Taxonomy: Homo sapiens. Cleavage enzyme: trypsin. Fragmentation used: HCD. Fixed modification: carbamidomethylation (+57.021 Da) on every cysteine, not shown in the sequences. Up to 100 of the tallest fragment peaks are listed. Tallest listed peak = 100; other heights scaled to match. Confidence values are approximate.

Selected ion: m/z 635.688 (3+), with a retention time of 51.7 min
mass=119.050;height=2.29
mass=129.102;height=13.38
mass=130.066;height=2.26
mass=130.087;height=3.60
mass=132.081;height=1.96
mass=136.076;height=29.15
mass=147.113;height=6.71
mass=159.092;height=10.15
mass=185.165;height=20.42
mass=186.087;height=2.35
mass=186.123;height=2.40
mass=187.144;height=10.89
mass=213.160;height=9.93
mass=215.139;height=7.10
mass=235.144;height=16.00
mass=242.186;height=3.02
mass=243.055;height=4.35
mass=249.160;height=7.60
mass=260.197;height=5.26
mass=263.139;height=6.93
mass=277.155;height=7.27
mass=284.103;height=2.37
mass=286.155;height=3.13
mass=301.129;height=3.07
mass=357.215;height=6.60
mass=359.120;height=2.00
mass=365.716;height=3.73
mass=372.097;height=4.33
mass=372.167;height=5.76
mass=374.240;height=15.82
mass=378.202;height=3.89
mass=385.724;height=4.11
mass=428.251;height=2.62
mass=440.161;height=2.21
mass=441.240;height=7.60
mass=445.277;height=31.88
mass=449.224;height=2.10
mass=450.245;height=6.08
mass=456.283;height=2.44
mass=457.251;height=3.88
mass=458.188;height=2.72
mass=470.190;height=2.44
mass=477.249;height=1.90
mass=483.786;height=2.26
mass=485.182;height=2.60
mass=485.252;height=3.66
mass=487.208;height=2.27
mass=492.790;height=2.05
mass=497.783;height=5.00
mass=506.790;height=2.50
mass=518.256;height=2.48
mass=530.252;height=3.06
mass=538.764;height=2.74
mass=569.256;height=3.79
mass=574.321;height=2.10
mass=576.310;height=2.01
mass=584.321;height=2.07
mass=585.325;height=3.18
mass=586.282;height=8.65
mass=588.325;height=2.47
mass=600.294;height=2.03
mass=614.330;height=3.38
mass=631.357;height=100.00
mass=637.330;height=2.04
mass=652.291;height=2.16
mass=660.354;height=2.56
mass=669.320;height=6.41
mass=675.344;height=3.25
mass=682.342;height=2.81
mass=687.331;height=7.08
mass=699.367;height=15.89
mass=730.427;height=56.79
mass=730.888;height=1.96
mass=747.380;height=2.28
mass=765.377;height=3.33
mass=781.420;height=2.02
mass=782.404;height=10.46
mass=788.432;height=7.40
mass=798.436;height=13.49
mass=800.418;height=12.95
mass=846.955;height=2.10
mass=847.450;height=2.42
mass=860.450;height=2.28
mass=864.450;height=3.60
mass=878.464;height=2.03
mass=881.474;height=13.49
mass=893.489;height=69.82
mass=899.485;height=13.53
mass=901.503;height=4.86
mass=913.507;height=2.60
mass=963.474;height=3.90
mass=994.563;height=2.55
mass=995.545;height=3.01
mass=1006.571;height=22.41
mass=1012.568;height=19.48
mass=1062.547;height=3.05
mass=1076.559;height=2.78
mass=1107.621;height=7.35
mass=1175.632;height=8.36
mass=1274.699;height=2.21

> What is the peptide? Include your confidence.
VIKDENVTLYVWANLK, confident

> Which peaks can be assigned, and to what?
{"y1-H2O": 129.102, "y1-NH3": 130.087, "imm(Y)": 136.076, "y1": 147.113, "imm(W)": 159.092, "a2": 185.165, "internal AN": 186.087, "internal TL-CO": 187.144, "b2": 213.160, "internal TL": 215.139, "internal YV-CO": 235.144, "y2-H2O": 242.186, "internal LY-CO": 249.160, "y2": 260.197, "internal YV": 263.139, "internal LY": 277.155, "internal VW": 286.155, "y3-NH3": 357.215, "internal DEN": 359.120, "y6++": 365.716, "internal WAN": 372.167, "y3": 374.240, "internal TLY": 378.202, "y4-NH3": 428.251, "b8-H2O++": 441.240, "y4": 445.277, "b8++": 450.245, "b4": 456.283, "internal DENV": 458.188, "internal WANL": 485.252, "b9-H2O++": 497.783, "b9++": 506.790, "b5": 585.325, "b10++": 588.325, "y5-NH3": 614.330, "y5": 631.357, "b6-NH3": 682.342, "b6": 699.367, "y6": 730.427, "b12++": 730.888, "b7": 798.436, "y14++": 846.955, "y14++ iso1": 847.450, "b8-H2O": 881.474, "y7": 893.489, "b8": 899.485, "b9-H2O": 994.563, "b9-NH3": 995.545, "y8": 1006.571, "b9": 1012.568, "y9": 1107.621, "b10": 1175.632, "b11": 1274.699}

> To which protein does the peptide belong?
Dynein axonemal intermediate chain 7 (DNAI7, Q6TDU7), residues 205 to 220.

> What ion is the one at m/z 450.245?
That's b8++ at m/z 450.245, in other words the first 8 residues (VIKDENVT), charge 2+.

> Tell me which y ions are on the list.
y1, y2, y3, y4, y5, y6, y7, y8, y9 and y14.